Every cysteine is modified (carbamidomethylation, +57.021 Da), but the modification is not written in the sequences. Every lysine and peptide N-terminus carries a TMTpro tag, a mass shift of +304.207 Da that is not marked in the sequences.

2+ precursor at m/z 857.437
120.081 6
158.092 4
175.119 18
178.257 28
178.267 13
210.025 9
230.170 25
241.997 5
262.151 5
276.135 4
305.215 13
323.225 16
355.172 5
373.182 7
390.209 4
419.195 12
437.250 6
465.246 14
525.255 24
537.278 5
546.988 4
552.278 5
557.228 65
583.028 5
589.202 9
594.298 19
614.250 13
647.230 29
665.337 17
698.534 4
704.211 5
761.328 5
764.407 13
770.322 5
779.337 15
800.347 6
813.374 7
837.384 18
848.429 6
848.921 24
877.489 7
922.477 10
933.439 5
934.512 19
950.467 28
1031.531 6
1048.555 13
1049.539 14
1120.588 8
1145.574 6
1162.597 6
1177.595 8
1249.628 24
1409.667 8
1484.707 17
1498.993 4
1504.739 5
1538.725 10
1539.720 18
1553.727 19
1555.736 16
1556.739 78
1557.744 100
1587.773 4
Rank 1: CSNNGLVAGFQSR
Certainty: 99%
Modifications: only the fixed ones
Formula: C65[13C]7H117N21[15N]2O23S
Monoisotopic mass: 1712.8589 Da
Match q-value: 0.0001
From protein: Dermatopontin (Dpt, Q9QZZ6)
Protein positions: 106-118
Species: Mus musculus
Observed mass: 1712.859 Da
Order not fixed by the main ion series: none
Assignments:
120.081 6 Imm-F
158.092 4 y1-NH3
175.119 18 y1
178.257 28 unknown
178.267 13 unknown
210.025 9 unknown
230.170 25 unknown
241.997 5 unknown
262.151 5 y2
276.135 4 internal-AGF
305.215 13 tag ion
323.225 16 unknown
355.172 5 unknown
373.182 7 y3-NH3
390.209 4 y3
419.195 12 unknown
437.250 6 a1
465.246 14 b1
525.255 24 unknown
537.278 5 y4
546.988 4 unknown
552.278 5 b2
557.228 65 unknown
583.028 5 unknown
589.202 9 unknown
594.298 19 y5
614.250 13 unknown
647.230 29 unknown
665.337 17 y6
698.534 4 unknown
704.211 5 unknown
761.328 5 unknown
764.407 13 y7
770.322 5 unknown
779.337 15 unknown
800.347 6 unknown
813.374 7 unknown
837.384 18 b5
848.429 6 precursor-H2O²⁺
848.921 24 precursor-NH3²⁺
877.489 7 y8
922.477 10 a6
933.439 5 b6-NH3
934.512 19 y9
950.467 28 b6
1031.531 6 b7-H2O
1048.555 13 y10
1049.539 14 b7
1120.588 8 unknown
1145.574 6 y11-NH3
1162.597 6 y11
1177.595 8 b9
1249.628 24 y12
1409.667 8 unknown
1484.707 17 unknown
1498.993 4 unknown
1504.739 5 unknown
1538.725 10 unknown
1539.720 18 unknown
1553.727 19 unknown
1555.736 16 unknown
1556.739 78 unknown
1557.744 100 unknown
1587.773 4 unknown

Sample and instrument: Taxon: Mus musculus. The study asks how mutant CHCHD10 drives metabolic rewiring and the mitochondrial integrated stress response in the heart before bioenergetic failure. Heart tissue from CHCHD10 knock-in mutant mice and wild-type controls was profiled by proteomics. Sample details: material: heart. Protein digestion was performed with trypsin. Note that the data were acquired on Orbitrap Fusion Lumos with HCD fragmentation.